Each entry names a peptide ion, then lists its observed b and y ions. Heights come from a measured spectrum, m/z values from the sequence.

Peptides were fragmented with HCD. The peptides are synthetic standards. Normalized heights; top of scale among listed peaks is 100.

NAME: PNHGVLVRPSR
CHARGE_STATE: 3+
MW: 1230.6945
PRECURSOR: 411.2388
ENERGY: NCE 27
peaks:
175.119(5.0) = y1, 212.103(14.0) = b2
307.690(1.0) = y5^2, 349.162(3.0) = b3
359.204(8.0) = y3, 364.232(3.0) = y6^2
413.767(4.0) = y7^2, 442.277(62.0) = y8^2
505.252(2.0) = b5, 510.807(100.0) = y9^2
529.299(2.0) = b10^2, 567.828(68.0) = y10^2
618.336(1.0) = b6, 727.457(2.0) = y6
883.547(2.0) = y8

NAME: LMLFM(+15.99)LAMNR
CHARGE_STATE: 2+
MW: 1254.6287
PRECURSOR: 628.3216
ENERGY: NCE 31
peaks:
175.119(11.0) = y1, 245.132(100.0) = b2
289.162(14.0) = y2, 358.216(26.0) = b3
376.183(3.0) = y6^2, 420.202(26.0) = y3
449.717(26.0) = y7^2, 491.239(51.0) = y4
506.259(14.0) = y8^2, 571.780(6.0) = y9^2
604.324(56.0) = y5, 652.320(7.0) = b5
751.359(74.0) = y6, 898.427(88.0) = y7
1011.511(78.0) = y8, 1142.552(11.0) = y9

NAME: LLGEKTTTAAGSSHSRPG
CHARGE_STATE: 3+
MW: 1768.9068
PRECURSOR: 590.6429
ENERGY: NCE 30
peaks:
173.092(15.0) = y2, 227.175(30.0) = b2
277.146(17.5) = y5^2, 284.197(7.5) = b3
320.662(15.0) = y6^2, 329.193(7.5) = y3
364.178(12.5) = y7^2, 392.688(25.0) = y8^2
413.239(7.5) = b4, 416.225(30.0) = y4
422.742(2.5) = b8^2, 428.207(32.5) = y9^2
458.261(5.0) = b9^2, 463.726(10.0) = y10^2
493.779(5.0) = b10^2, 514.249(7.5) = y11^2
522.290(5.0) = b11^2, 553.284(65.0) = y5
564.773(10.0) = y12^2, 615.297(32.5) = y13^2
640.316(25.0) = y6, 677.852(2.5) = b14^2
679.345(27.5) = y14^2, 721.368(2.5) = b15^2
727.348(17.5) = y7, 743.866(10.0) = y15^2
772.377(100.0) = y16^2, 784.370(45.0) = y8
799.418(10.0) = b16^2, 828.919(15.0) = y17^2
844.477(7.5) = b8, 855.407(25.0) = y9
915.515(10.0) = b9, 926.444(12.5) = y10
1027.492(7.5) = y11, 1128.539(7.5) = y12
1229.587(5.0) = y13

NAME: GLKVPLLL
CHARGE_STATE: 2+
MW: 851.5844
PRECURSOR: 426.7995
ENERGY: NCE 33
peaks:
132.102(95.0) = y1, 171.113(5.0) = b2
245.186(38.0) = y2, 248.168(9.0) = b5^2
299.208(13.0) = b3, 398.276(94.0) = b4
455.323(13.0) = y4, 495.329(28.0) = b5
554.391(3.0) = y5, 608.413(100.0) = b6
682.486(6.0) = y6, 721.497(18.0) = b7